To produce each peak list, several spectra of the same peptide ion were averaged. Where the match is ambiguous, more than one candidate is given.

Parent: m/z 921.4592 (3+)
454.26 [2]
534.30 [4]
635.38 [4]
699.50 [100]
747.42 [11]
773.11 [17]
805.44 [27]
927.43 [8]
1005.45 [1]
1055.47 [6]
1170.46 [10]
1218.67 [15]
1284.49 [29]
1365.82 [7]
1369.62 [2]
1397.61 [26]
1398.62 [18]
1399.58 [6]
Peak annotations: 747.42 -> y7, 1218.67 -> y12, 1365.82 -> y13, 927.43 -> b8, 1055.47 -> b9, 1170.46 -> b10, 1284.49 -> b11, 1397.61 -> b12, 699.50 -> b12++, 773.11 -> b13++, 1369.62 -> a12, 1398.62 -> b12 isotope
Best match: Q[Gln->pyro-Glu]AQTQHYSQDNLFSTLLGLTGVETK (good)
Modified residues: cyclisation to pyroglutamate on Q1 | Molecular formula: C121H188N32O42 | Matched intensity: 85% | Protein: Phosphoethanolamine transferase EptA (eptA, P30845) | Location: 506-530 | Taxon: Escherichia coli | Residues the ladder does not order: Q1-S8, S14-G18, L19-K25

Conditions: organism=Escherichia coli. Dissociation method: HCD. Low-resolution MS/MS; allow 0.5 m/z on fragment masses.